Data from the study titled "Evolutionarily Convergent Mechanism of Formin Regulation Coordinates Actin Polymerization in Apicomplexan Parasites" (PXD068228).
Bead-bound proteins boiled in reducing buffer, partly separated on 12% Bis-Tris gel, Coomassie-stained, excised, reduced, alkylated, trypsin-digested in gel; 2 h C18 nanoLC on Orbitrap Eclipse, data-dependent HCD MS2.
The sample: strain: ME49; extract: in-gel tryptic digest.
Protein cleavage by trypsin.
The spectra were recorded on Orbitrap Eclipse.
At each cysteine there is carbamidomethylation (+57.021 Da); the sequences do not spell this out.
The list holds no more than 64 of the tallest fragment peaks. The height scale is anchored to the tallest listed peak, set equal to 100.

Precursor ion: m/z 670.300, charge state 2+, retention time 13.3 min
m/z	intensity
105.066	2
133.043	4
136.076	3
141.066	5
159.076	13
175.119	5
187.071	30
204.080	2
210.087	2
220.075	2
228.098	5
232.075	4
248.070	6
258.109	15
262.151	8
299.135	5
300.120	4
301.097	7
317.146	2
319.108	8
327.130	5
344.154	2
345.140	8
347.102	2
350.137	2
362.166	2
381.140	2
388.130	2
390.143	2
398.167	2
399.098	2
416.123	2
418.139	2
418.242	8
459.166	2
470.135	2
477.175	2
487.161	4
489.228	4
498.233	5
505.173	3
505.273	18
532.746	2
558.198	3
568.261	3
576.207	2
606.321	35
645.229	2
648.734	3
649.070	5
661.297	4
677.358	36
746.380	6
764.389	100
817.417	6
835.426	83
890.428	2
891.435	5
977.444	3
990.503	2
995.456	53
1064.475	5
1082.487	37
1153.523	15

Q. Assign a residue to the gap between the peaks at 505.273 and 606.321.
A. A difference of 101.048 is observed; it matches threonine (T), residue mass 101.048.

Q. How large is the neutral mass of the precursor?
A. 1338.585 Da [(m/z − 1.00728) × 2].

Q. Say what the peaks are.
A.
y1 +R 175.12
y2 +S 262.15
y4 +GV 418.24
y5 +S 505.27
y6 +T 606.32
y7 +A 677.36
y8 +S 764.39
y9 +A 835.43
y10 +C 995.46
y10++ 498.23
y11 +S 1082.49
y12 +A 1153.52
b2 +GE 187.07
b3 +A 258.11
b4 +S 345.14
b5 +C 505.17
b6 +A 576.21
y8-H2O 746.38
y9-H2O 817.42
y10-H2O 977.44
y10-H2O++ 489.23
y11-H2O 1064.48
y11-H2O++ 532.75
y12-H2O++ 568.26
b4-H2O 327.13
b5-H2O 487.16
b6-H2O 558.20
b7-H2O 645.23
a2 159.08
a4 317.15
a5 477.18
precursor-H2O++ 661.30
CA-CO internal 204.08
SC-CO internal 220.08
CA internal 232.08
SC internal 248.07
ASC-H2O internal 301.10
ASC internal 319.11
ASCA internal 390.14
imm(C(cam)) 133.04

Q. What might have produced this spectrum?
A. GEASCASATSGVSR
Estimated probability: 99%
Other possibilities: none